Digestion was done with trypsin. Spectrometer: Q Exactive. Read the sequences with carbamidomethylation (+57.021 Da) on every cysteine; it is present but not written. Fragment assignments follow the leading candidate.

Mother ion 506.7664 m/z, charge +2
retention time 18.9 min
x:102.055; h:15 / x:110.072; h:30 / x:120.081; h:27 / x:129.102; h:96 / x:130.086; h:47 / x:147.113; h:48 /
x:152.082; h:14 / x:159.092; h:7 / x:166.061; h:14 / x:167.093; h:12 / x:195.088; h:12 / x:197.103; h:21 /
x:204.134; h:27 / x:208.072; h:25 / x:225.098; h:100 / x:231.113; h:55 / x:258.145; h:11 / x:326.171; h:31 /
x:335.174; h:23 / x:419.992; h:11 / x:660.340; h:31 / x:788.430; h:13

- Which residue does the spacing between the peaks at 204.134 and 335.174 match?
  The spacing of 131.040 matches methionine (M), whose residue mass is 131.040.

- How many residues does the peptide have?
  Peptide length = 9 residues.

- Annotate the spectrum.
  147.113 -> y1 +K | 204.134 -> y2 +G | 335.174 -> y3 +M | 660.340 -> y6 +PLD | 788.430 -> y7 +K | 225.098 -> b2 +SH | 129.102 -> y1-H2O | 130.086 -> y1-NH3 | 197.103 -> a2 | 326.171 -> internal PLD | 110.072 -> imm(H)

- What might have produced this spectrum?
  SHKPLDMGK
Confidence in the match: 0.99

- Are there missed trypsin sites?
  Zero.

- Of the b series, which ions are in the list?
  b2.

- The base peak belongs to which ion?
  Ion: b2. m/z: 225.098. Corresponds to the first 2 residues (SH), charge 1+.